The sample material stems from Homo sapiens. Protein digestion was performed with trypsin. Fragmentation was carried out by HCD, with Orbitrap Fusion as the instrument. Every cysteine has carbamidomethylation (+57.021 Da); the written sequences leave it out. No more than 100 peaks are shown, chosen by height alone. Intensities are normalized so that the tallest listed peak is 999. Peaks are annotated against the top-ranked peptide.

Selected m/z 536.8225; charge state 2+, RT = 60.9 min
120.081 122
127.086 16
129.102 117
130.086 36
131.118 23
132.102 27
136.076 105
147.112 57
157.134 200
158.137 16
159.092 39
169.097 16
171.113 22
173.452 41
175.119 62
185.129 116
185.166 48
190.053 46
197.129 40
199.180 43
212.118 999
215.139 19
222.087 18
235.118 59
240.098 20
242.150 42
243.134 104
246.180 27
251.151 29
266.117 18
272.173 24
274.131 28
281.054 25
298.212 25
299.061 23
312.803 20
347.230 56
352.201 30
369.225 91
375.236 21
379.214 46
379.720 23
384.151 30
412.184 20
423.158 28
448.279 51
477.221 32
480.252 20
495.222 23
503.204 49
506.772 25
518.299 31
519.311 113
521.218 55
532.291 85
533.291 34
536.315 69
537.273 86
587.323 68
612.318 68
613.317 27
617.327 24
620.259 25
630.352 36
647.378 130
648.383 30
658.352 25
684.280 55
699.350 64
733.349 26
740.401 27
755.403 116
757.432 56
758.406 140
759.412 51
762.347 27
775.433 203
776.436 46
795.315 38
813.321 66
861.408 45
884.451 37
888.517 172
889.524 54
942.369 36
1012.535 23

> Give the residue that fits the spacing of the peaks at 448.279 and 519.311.
A residue mass of 71.037, that of alanine (A), matches the observed gap of 71.032.

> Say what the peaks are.
147.112: y1
246.180: y2
347.230: y3
448.279: y4
519.311: y5
647.378: y6
775.433: y7
888.517: y8
185.129: b2
298.212: b3
129.102: y1-H2O
130.086: y1-NH3
251.151: y5-H2O++
630.352: y6-NH3
757.432: y7-H2O
758.406: y7-NH3
379.214: y7-H2O++
157.134: a2
158.137: a2 isotope
379.720: y7-H2O++ isotope
648.383: y6 isotope
759.412: y7-NH3 isotope
776.436: y7 isotope
889.524: y8 isotope

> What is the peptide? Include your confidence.
ALIQQATTVK
Confidence in the match: confident